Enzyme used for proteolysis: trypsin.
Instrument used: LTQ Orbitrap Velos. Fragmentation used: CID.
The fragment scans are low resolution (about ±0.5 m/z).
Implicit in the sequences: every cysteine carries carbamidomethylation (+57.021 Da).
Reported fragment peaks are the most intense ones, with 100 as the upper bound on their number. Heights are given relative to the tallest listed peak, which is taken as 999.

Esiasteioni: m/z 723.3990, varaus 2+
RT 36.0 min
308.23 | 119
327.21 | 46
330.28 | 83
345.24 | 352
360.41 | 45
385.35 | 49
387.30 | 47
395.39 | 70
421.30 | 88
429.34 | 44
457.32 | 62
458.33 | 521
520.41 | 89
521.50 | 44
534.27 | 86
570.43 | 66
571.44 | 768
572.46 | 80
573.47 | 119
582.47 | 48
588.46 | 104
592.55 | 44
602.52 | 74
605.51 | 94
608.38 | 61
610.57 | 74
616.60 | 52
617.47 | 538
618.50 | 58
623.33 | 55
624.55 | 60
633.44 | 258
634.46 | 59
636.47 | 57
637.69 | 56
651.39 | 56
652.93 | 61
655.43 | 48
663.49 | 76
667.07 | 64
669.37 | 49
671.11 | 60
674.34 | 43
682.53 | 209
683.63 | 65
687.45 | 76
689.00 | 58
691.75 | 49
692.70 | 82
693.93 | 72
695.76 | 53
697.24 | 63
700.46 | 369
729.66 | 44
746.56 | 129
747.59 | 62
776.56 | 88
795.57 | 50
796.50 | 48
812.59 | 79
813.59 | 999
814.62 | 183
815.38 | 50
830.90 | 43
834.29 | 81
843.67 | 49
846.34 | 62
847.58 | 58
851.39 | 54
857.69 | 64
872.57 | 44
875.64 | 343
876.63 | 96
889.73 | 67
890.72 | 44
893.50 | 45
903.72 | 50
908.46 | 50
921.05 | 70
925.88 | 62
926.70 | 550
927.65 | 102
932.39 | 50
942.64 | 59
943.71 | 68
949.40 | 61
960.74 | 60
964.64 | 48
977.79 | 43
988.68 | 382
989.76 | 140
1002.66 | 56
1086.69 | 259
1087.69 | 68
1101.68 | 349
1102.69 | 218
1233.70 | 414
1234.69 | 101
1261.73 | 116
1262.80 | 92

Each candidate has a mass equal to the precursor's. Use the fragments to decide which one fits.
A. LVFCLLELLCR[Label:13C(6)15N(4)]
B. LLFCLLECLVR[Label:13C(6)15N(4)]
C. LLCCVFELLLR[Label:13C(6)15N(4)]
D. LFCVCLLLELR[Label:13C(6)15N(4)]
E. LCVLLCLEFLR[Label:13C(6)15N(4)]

A, sequence LVFCLLELLCR[Label:13C(6)15N(4)].

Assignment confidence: 0.99
Identified fragments: 813.59 y6, 571.44 y4, 926.70 y7, 617.47 y9^2+, 458.33 y3, 1233.70 y9, 988.68 b8, 700.46 y5, 345.24 y2, 1101.68 b9, 875.64 b7, 1086.69 y8, 633.44 b5, 1102.69 b9 isotope, 682.53 y5-H2O, 814.62 y6 isotope, 989.76 b8 isotope, 746.56 b6, 1261.73 b10, 927.65 y7 isotope, 1234.69 y9 isotope, 876.63 b7 isotope, 1262.80 b10 isotope, 520.41 b4, 572.46 y4 isotope, 1087.69 y8 isotope, 683.63 y5-H2O isotope, 747.59 b6 isotope, 634.46 b5 isotope, 795.57 y6-H2O, 327.21 y2-H2O, 360.41 b3